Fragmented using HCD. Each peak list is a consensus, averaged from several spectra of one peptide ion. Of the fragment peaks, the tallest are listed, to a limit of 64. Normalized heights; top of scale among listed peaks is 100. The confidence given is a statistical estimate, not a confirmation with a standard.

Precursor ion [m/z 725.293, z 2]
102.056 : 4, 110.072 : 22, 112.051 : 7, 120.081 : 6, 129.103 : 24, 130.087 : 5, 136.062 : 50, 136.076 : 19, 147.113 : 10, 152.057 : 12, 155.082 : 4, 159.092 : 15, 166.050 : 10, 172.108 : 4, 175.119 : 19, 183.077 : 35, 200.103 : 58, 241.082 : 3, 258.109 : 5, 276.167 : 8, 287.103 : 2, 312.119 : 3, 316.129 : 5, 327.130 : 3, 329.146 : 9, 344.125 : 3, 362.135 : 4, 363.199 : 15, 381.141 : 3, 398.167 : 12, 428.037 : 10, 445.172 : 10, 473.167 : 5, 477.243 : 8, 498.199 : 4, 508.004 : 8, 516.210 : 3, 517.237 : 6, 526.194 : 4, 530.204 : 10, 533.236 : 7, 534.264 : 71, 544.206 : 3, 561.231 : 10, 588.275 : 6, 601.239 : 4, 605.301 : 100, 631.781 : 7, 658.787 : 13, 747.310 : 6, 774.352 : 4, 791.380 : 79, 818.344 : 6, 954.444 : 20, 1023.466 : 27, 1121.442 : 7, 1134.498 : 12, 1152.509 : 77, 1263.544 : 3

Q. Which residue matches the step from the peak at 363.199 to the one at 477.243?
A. A gap of 114.044 fits asparagine (N), residue mass 114.043.

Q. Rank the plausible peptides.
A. AQES[Phospho]YWAGNSTR (very strong, 99%)

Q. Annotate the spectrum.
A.
605.301 y6
791.380 y7
1152.509 y10-H3PO4
534.264 y5
200.103 b2
183.077 b2-NH3
1023.466 y9-H3PO4
954.444 y8
175.119 y1
136.076 imm(Y)
159.092 imm(W)
363.199 y3
398.167 b4-H3PO4
561.231 y9^2
329.146 b3
477.243 y4
276.167 y2
1121.442 y9
818.344 b7-H3PO4
747.310 b6-H3PO4
588.275 y6-NH3
517.237 y5-NH3
258.109 QE internal
102.056 imm(E)
774.352 y7-NH3
172.108 a2
312.119 b3-NH3

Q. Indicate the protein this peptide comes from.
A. 5-methyltetrahydropteroyltriglutamate--homocysteine methyltransferase (metE, P25665), residues 22 to 33.

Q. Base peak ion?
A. m/z 605.301 corresponds to y6, i.e. the last 6 residues (AGNSTR), charge 1+.

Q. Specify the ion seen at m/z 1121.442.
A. Peak at m/z 1121.442, assigned y9: the last 9 residues (SYWAGNSTR), charge 1+.